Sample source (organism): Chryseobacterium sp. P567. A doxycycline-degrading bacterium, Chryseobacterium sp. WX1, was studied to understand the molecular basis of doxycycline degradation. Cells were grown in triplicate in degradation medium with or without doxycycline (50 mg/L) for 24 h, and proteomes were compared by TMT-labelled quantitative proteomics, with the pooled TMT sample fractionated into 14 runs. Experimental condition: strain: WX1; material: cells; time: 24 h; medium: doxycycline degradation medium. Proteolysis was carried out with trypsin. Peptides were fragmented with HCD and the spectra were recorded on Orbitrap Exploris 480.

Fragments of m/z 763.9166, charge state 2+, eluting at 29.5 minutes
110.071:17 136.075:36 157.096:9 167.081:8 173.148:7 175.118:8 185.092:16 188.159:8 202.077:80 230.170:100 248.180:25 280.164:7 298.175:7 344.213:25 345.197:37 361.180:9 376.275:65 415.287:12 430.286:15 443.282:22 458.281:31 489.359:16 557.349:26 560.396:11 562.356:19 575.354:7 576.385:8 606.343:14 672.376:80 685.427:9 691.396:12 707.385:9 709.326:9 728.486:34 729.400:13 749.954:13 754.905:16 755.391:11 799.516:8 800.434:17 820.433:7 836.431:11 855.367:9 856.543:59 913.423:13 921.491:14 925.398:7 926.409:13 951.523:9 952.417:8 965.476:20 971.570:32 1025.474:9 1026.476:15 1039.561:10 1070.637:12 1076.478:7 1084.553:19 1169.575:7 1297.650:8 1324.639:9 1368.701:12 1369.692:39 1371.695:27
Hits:
  (+229.16)-NVYTEEWK(+229.16) (0.99)
Elemental formula: C65[13C]8H109N13[15N]2O20
Monoisotopic mass: 1525.8182 Da
Precursor error: +0.3 ppm
Share of listed intensity explained: 33%
Cleavages seen: 7 of 7
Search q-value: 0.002
Measured neutral mass: 1525.819 Da
Identified fragments: 230.170 -> tag ion, 376.275 -> y1, 136.075 -> imm Y, 344.213 -> b1, 443.282 -> b2, 965.476 -> b6, 1084.553 -> y6, 562.356 -> y2, 754.905 -> p-H2O²⁺, 921.491 -> y5, 606.343 -> b3, 691.396 -> y3, 415.287 -> a2, 836.431 -> b5, 755.391 -> p-NH3²⁺, 707.385 -> b4, 820.433 -> y4